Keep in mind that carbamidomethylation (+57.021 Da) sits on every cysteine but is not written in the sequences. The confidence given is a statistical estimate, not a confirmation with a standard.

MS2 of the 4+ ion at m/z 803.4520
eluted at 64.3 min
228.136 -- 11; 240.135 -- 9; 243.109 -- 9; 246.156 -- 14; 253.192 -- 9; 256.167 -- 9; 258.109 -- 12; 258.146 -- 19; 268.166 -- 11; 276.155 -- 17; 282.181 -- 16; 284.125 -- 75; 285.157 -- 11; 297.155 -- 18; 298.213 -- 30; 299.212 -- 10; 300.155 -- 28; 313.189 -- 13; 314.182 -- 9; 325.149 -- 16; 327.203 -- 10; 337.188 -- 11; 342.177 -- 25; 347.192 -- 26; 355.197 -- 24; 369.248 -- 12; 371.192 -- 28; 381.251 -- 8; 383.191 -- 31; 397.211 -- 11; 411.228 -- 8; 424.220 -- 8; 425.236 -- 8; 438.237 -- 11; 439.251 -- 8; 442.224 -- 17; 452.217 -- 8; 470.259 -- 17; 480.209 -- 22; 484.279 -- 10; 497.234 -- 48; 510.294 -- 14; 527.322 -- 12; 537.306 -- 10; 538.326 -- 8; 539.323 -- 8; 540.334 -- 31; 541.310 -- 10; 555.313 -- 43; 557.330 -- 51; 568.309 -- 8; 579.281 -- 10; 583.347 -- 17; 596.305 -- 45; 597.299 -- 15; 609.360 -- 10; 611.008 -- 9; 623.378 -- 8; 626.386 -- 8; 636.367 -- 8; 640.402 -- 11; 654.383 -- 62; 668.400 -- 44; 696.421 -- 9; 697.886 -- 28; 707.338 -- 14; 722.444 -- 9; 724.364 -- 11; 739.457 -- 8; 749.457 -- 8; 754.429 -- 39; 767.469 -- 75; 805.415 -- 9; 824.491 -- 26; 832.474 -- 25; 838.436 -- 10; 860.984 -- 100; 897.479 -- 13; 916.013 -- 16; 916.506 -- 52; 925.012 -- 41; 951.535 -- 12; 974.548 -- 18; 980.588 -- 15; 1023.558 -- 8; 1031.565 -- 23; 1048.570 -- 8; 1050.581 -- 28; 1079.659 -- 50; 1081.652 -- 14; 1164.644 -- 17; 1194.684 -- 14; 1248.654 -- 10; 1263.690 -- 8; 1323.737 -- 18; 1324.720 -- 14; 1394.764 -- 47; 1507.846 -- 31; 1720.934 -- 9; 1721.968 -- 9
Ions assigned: 276.16 -> y2, 347.19 -> y3, 557.33 -> y5, 824.49 -> y8, 980.59 -> y9, 1079.66 -> y10, 540.33 -> y10++, 1194.68 -> y11, 1323.74 -> y12, 1394.76 -> y13, 697.89 -> y13++, 1507.85 -> y14, 754.43 -> y14++, 832.47 -> y16++, 860.98 -> y17++, 925.01 -> y18++, 974.55 -> y19++, 1031.57 -> y20++, 298.21 -> b3, 369.25 -> b4, 555.31 -> b6, 668.40 -> b7, 767.47 -> b8, 1050.58 -> b11, 1263.69 -> b13, 258.15 -> y2-H2O, 539.32 -> y5-H2O, 916.01 -> y18-H2O++, 916.51 -> y18-NH3++, 537.31 -> b6-H2O, 749.46 -> b8-H2O, 527.32 -> a6, 640.40 -> a7, 228.14 -> VQ internal, 243.11 -> QGG internal, 256.17 -> ALA internal, 258.11 -> AGE internal, 268.17 -> PGL internal, 282.18 -> PLA internal, 284.13 -> PDA internal, 285.16 -> AVN internal, 300.16 -> GEL internal, 313.19 -> VNV internal, 327.20 -> GGVI internal, 342.18 -> NVQ internal, 371.19 -> LAGE internal, 381.25 -> GLPL internal, 383.19 -> VPDA internal, 497.23 -> PDAVN internal, 596.31 -> PDAVNV internal
Shortlist:
#1 LALAGELVPDAVNVQGGVIAEDVRPGLPLAEK	0.99
Chemical formula: C143H240N38O45; Theoretical neutral mass: 3209.7660 Da; Mass error: +4.0 ppm; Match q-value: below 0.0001; Taxon: Streptomyces peucetius; Order taken from the database: L1-L3, G5-E6, P9-A11, G17-V18, P25-L27, P28-L29, E31-K32

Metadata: Source species: Streptomyces peucetius subsp. caesius. Digestion protease: trypsin. Instrument: Q Exactive HF (fragmentation by HCD).